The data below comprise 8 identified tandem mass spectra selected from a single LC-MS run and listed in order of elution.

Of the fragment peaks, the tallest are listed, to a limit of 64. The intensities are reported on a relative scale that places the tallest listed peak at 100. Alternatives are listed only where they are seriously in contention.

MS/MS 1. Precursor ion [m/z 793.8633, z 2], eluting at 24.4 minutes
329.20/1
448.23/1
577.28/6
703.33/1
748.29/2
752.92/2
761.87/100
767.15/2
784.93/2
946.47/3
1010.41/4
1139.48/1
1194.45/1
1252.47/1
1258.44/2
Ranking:
#1 (tmt)-VSC(cam)AM(ox)TDEIC(cam)R | 0.90
Modified residues: a TMT 6/10/11-plex tag on the N-terminus, carbamidomethylation on C3, oxidation on M5 and carbamidomethylation on C10; Calculated monoisotopic mass: 1585.7101 Da; Matched intensity: 15%; Source protein: Mitofusin-1 (MFN1, Q8IWA4); Position in protein: 409-419
Ions assigned: y4 at 577.28, b7 at 1010.41, y10 at 1258.44, precursor-H2O++ at 784.93, b8 at 1139.48, b9 at 1252.47, y3 at 448.23, b1 at 329.20

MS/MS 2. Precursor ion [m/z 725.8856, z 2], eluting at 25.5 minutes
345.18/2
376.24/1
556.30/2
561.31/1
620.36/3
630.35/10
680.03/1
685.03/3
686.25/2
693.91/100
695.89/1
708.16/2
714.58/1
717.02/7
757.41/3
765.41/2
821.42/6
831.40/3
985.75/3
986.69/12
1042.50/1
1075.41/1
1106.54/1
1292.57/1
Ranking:
#1 (tmt)-DGLDSNPM(ox)K(tmt) | 0.90
Modified residues: a TMT 6/10/11-plex tag on the N-terminus, oxidation on M8 and a TMT 6/10/11-plex tag on K9; Calculated monoisotopic mass: 1449.7539 Da; Matched intensity: 18%; Source protein: Cannabinoid receptor 2 (CNR2, P34972); Position in protein: 15-23
Ions assigned: b4 at 630.35, precursor-H2O++ at 717.02, y5 at 821.42, b6 at 831.40, y3 at 620.36, b1 at 345.18, y1 at 376.24

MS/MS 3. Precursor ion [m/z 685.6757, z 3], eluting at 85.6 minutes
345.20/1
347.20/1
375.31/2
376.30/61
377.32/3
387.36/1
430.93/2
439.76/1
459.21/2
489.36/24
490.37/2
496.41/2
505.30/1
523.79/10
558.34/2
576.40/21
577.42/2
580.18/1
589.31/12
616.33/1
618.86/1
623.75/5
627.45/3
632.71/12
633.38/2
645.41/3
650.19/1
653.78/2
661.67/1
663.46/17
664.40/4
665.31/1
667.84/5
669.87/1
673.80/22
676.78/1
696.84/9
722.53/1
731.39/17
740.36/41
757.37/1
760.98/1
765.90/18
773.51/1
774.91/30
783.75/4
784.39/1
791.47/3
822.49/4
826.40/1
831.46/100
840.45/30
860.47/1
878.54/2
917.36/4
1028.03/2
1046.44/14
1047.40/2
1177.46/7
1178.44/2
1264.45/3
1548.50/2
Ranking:
#1 (tmt)-DPSSDWEMSQSSIK(tmt) | 0.99
Modified residues: a TMT 6/10/11-plex tag on the N-terminus and a TMT 6/10/11-plex tag on K14; Calculated monoisotopic mass: 2054.0032 Da; Matched intensity: 84%; Source protein: Cell division cycle protein 16 homolog (CDC16, Q13042); Position in protein: 116-129
Ions assigned: b13-H2O++ at 831.46, y1 at 376.30, b11++ at 740.36, b13++ at 840.45, b12-H2O++ at 774.91, y2 at 489.36, y3 at 576.40, b5 at 731.39, y4 at 663.46, b7 at 1046.44, b8++ at 589.31, b9++ at 632.71, b7++ at 523.79, b10++ at 696.84, b8 at 1177.46, b9-H2O++ at 623.75, b6 at 917.36, b12++ at 783.75, y4 iso1 at 664.40, y1 iso1 at 377.32, b9 at 1264.45, y4-H2O at 645.41, y5 at 791.47, b6++ at 459.21, y9-H2O++ at 653.78, y6 at 878.54, y2 iso1 at 490.37, b7 iso1 at 1047.40, y3 iso1 at 577.42, b8 iso1 at 1178.44, b1 at 345.20, b4 at 616.33

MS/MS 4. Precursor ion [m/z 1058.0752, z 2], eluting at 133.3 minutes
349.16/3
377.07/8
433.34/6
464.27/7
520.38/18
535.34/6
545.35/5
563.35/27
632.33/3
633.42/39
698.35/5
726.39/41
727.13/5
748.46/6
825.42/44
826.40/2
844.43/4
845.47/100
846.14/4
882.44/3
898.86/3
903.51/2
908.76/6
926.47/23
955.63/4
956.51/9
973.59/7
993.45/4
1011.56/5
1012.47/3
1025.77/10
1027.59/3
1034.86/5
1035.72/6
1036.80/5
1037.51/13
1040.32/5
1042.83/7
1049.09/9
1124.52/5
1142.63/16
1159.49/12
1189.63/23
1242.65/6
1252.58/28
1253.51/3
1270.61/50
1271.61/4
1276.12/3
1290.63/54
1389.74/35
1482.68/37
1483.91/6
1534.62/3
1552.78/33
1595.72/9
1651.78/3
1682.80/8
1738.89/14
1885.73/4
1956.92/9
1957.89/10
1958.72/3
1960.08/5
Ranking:
#1 (tmt)-FSVYVTESQPDLSGK(tmt) | 0.99
Modified residues: a TMT 6/10/11-plex tag on the N-terminus and a TMT 6/10/11-plex tag on K15; Calculated monoisotopic mass: 2114.1301 Da; Matched intensity: 84%; Source protein: Translation initiation factor eIF2B subunit alpha (EIF2B1, Q14232); Position in protein: 148-162
Ions assigned: y6 at 845.47, y10 at 1290.63, b9 at 1270.61, b5 at 825.42, b4 at 726.39, y4 at 633.42, b11 at 1482.68, y11 at 1389.74, y12 at 1552.78, b9-H2O at 1252.58, b3 at 563.35, y9 at 1189.63, b6 at 926.47, y3 at 520.38, b8 at 1142.63, y14 at 1738.89, b7-H2O at 1037.51, b12 at 1595.72, precursor-H2O++ at 1049.09, y7-NH3 at 956.51, b1 at 377.07, b13 at 1682.80, b2 at 464.27, y7 at 973.59, a9 at 1242.65, y5 at 748.46, y2 at 433.34, a3 at 535.34, a4 at 698.35, b8-H2O at 1124.52, b3-H2O at 545.35, y7-H2O at 955.63, b9 iso1 at 1271.61, y13 at 1651.78, a7 at 1027.59, a1 at 349.16

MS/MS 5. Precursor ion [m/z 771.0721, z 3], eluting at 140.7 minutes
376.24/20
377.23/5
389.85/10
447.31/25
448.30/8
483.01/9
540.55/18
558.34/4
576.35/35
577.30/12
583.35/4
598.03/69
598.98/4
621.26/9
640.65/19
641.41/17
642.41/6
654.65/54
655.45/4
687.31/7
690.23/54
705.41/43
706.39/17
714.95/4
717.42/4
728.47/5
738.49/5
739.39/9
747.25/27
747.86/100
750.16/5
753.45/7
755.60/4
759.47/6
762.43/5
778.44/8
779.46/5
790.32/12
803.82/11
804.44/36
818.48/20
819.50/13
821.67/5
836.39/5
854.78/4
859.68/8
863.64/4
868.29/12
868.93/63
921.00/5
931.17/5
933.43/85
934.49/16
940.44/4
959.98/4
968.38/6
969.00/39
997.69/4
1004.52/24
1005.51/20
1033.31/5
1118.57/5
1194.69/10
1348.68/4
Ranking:
#1 (tmt)-NPSIHWDDIADLEEAK(tmt) | 0.99
Modified residues: a TMT 6/10/11-plex tag on the N-terminus and a TMT 6/10/11-plex tag on K16; Calculated monoisotopic mass: 2310.1898 Da; Matched intensity: 65%; Source protein: Katanin p60 ATPase-containing subunit A-like 1 (KATNAL1, Q9BW62); Position in protein: 202-217
Ions assigned: b11++ at 747.86, y6 at 933.43, b8++ at 598.03, b9++ at 654.65, b10++ at 690.23, y4 at 705.41, y3 at 576.35, y2 at 447.31, y7 at 1004.52, y1 at 376.24, y5 at 818.48, b7++ at 540.55, y4 iso1 at 706.39, y6 iso1 at 934.49, y5 iso1 at 819.50, b13++ at 868.29, y3 iso1 at 577.30, b12++ at 803.82, b8 at 1194.69, b5++ at 389.85, b6++ at 483.01, b5 at 778.44, y2 iso1 at 448.30, y4-H2O at 687.31, b15++ at 968.38, b11-H2O++ at 738.49, b5 iso1 at 779.46, y1 iso1 at 377.23, y3-H2O at 558.34

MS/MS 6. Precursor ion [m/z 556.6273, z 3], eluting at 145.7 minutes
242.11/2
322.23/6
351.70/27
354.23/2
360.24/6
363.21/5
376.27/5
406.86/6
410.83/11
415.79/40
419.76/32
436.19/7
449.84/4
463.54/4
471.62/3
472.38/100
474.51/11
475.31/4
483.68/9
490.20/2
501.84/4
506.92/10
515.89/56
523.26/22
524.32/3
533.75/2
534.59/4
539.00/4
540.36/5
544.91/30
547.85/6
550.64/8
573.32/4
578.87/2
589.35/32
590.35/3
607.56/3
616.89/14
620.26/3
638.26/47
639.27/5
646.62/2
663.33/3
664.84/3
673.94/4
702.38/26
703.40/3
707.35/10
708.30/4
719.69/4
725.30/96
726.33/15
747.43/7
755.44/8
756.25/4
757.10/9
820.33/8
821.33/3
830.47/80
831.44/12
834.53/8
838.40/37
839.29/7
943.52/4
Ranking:
#1 (tmt)-LMDLQLSDSNFR | 0.99
Modified residues: a TMT 6/10/11-plex tag on the N-terminus; Calculated monoisotopic mass: 1666.8551 Da; Matched intensity: 82%; Source protein: THO complex subunit 1 (THOC1, Q96FV9); Position in protein: 307-318
Ions assigned: b6++ at 472.38, y6 at 725.30, b5 at 830.47, b7++ at 515.89, y5 at 638.26, b5++ at 415.79, y7 at 838.40, y7++ at 419.76, b3 at 589.35, b4++ at 351.70, b4 at 702.38, y4 at 523.26, y6 iso1 at 726.33, b9++ at 616.89, b5 iso1 at 831.44, y7-H2O++ at 410.83, b7-H2O++ at 506.92, y6-H2O at 707.35, y8++ at 483.68, y7 iso1 at 839.29, y3 at 436.19, b11++ at 747.43, y2 at 322.23, y9++ at 540.36, y6++ at 363.21, y5 iso1 at 639.27, b6 at 943.52, b8++ at 573.32, b10++ at 673.94, b3 iso1 at 590.35, y11++ at 663.33, y4 iso1 at 524.32, b4 iso1 at 703.40, y5-H2O at 620.26

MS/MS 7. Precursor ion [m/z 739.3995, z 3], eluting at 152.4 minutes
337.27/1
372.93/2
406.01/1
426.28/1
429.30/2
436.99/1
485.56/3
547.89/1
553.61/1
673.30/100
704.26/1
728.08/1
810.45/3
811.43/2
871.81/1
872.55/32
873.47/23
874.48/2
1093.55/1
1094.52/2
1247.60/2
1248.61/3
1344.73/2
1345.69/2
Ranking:
#1 (tmt)-AQPFAQPPGPWPLSSPGPR | 0.90
Modified residues: a TMT 6/10/11-plex tag on the N-terminus; Calculated monoisotopic mass: 2215.1741 Da; Matched intensity: 90%; Source protein: MAPK regulated corepressor interacting protein 2 (MCRIP2, Q9BUT9); Position in protein: 47-65
Ions assigned: b4 or y13++ at 673.30, b6 at 872.55, b6 iso1 at 873.47, y8 at 810.45, b7++ at 485.56, b5++ at 372.93, b2 at 429.30, y8 iso1 at 811.43, y12 at 1247.60, y13 at 1344.73, y10 at 1093.55, y4 at 426.28

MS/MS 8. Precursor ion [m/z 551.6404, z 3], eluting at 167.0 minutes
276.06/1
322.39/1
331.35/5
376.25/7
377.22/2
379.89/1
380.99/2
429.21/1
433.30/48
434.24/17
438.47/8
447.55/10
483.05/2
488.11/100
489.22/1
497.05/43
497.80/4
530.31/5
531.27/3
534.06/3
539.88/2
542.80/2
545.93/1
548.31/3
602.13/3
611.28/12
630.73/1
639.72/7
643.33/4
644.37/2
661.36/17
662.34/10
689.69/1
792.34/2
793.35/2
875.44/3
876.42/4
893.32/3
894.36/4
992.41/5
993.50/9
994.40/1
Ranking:
#1 (tmt)-DGGFWTVIDGK(tmt) | 0.99
Modified residues: a TMT 6/10/11-plex tag on the N-terminus and a TMT 6/10/11-plex tag on K11; Calculated monoisotopic mass: 1651.8976 Da; Matched intensity: 81%; Source protein: E3 ubiquitin-protein ligase HERC2 (HERC2, O95714); Position in protein: 1221-1231
Ions assigned: b7-H2O++ at 488.11, y2 at 433.30, b7++ at 497.05, y2 iso1 at 434.24, y4 at 661.36, b9++ at 611.28, b6++ at 447.55, b6-H2O++ at 438.47, y1 at 376.25, y4++ at 331.35, b7 at 992.41, y3-H2O at 530.31, y4-H2O at 643.33, y3 at 548.31, b6 at 893.32, b6-H2O at 875.44, b5 at 792.34, y1 iso1 at 377.22

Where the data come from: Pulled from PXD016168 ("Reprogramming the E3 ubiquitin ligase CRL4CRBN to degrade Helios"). The sample was obtained from Homo sapiens. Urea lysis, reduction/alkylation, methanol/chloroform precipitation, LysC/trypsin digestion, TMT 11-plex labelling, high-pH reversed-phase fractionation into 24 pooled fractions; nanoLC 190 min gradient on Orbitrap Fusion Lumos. Sample conditions: run type: fraction series; strain: Jurkat; material: cells; health: T-cell acute lymphoblastic leukemia cell line; time: 4 hours; tmt channels: vehicle (DMSO) x3, ALV1 1 µM, ALV2 1 µM; fraction: 5. For digestion, trypsin was used. For these measurements the instrument was Orbitrap Fusion Lumos and fragmentation was done by CID. Low-resolution MS/MS; allow 0.5 m/z on fragment masses.